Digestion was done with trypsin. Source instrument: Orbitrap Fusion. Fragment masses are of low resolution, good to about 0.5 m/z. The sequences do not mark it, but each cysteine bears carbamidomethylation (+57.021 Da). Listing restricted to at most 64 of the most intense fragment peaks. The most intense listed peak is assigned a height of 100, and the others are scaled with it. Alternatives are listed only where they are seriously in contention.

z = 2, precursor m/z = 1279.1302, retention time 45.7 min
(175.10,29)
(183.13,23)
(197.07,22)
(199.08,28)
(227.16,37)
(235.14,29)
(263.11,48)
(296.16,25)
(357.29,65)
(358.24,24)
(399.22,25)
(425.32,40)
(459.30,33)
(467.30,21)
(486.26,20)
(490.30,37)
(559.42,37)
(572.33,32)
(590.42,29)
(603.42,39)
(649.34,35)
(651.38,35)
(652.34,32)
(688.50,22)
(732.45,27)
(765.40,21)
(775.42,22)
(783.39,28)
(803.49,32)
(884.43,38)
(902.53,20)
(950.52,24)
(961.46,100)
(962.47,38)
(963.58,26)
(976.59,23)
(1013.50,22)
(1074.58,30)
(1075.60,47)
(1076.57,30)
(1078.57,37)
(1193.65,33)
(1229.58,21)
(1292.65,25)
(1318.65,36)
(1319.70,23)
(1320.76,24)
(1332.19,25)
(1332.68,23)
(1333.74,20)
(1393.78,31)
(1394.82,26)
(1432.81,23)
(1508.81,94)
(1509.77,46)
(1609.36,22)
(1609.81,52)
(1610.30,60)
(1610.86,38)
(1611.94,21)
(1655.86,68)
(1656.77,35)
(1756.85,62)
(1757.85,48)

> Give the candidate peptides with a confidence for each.
#1 GGGVQSTTLTFDTVDQFAELSLDR (confidence 99%)

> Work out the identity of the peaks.
175.10 [y1], 490.30 [y4], 603.42 [y5], 732.45 [y6], 803.49 [y7], 950.52 [y8], 1078.57 [y9], 1193.65 [y10], 1292.65 [y11], 1393.78 [y12], 1508.81 [y13], 1655.86 [y14], 1756.85 [y15], 399.22 [b5], 486.26 [b6], 902.53 [b10], 783.39 [b9-H2O], 884.43 [b10-H2O], 688.50 [b8 or y12-H2O++], 1394.82 [y12 isotope], 1509.77 [y13 isotope], 1656.77 [y14 isotope], 1757.85 [y15 isotope]

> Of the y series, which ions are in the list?
y1, y4, y5, y6, y7, y8, y9, y10, y11, y12, y13, y14 and y15.

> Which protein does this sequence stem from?
Uncharacterized protein (Nmar_1547, A9A4Y9), residues 246 to 269; number of other genes with the same peptide: 1.

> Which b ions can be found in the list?
b5, b6 and b10.